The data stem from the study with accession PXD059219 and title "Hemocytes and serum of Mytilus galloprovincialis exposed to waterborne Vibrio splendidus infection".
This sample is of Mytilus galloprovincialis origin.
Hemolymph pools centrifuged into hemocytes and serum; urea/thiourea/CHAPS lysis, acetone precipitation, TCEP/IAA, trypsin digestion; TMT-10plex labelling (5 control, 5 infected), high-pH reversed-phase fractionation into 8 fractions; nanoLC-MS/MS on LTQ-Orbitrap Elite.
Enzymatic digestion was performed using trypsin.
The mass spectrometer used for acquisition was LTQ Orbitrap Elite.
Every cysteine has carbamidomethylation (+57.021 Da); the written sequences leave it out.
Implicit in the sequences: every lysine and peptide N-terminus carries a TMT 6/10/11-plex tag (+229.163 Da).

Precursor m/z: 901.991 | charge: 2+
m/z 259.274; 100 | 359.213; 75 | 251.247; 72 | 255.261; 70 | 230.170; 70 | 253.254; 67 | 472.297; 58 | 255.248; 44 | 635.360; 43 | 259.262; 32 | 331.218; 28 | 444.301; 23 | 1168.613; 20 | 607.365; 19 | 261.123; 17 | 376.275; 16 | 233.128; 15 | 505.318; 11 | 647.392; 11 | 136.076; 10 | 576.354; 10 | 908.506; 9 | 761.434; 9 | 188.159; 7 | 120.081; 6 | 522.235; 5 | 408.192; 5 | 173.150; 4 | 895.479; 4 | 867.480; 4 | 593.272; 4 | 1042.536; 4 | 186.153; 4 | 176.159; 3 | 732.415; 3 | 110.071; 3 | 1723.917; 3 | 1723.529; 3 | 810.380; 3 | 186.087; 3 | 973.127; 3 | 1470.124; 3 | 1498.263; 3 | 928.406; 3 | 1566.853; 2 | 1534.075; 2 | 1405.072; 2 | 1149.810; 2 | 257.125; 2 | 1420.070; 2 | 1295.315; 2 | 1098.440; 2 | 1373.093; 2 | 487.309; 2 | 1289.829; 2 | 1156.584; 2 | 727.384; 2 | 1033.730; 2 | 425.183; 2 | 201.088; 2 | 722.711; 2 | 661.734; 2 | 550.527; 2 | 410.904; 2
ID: ELYPYFNAAEK, confident
Modified residues: only the fixed ones; Calculated monoisotopic mass: 1801.9656 Da; Protein: Cysteine dioxygenase (MGAL_10B022145, A0A8B6HPZ2); Position in protein: 147-157; Organism: Mytilus galloprovincialis; Precursor neutral mass: 1801.967 Da
Fragment annotation: {"b1": 359.213, "tag ion": 230.170, "b2": 472.297, "b3": 635.360, "a1": 331.218, "a2": 444.301, "y8": 1168.613, "a3": 607.365, "y1": 376.275, "y2": 505.318, "y4": 647.392, "imm Y": 136.076, "y3": 576.354, "y6": 908.506, "y5": 761.434, "imm F": 120.081, "int. PYFN": 522.235, "int. PYF": 408.192, "b5": 895.479, "a5": 867.480, "int. PYFNA": 593.272, "b6": 1042.536, "b4": 732.415, "int. NAA": 257.125, "y2-H2O": 487.309, "b7": 1156.584, "int. YFN": 425.183}